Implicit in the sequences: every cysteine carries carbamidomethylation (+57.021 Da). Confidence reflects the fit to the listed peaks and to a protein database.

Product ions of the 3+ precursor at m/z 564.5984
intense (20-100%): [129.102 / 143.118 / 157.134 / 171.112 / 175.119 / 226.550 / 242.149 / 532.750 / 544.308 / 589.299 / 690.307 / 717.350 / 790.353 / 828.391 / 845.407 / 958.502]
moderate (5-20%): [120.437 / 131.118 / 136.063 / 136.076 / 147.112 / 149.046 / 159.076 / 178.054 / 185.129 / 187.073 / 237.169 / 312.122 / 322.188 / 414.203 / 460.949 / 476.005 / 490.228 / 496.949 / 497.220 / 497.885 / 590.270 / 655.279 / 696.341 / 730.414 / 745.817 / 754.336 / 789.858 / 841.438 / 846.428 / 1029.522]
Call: LAQAEDPARCEEFR
Assignment confidence: 99%
Mods: only the fixed ones
Chemical formula: C70H110N22O25S
Calculated mass: 1690.7733 Da
Precursor mass error: +0.0 ppm
Cleavages seen: 7 of 13
Neutral mass: 1690.773 Da
Residues whose order the peaks leave open: A4-E5, P7-E12
Matched peaks: a2 (157.13) | y1 (175.12) | b2 (185.13) | y2 (322.19) | y8^2 (532.75) | y9^2 (590.27) | y11^2 (690.31) | y12-NH3^2 (745.82) | y12^2 (754.34) | y13^2 (789.86)

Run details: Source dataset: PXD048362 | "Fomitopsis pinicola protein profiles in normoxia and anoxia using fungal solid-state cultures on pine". Species: Fomitopsis pinicola. Protease used: trypsin. Instrument used: Orbitrap Exploris 480.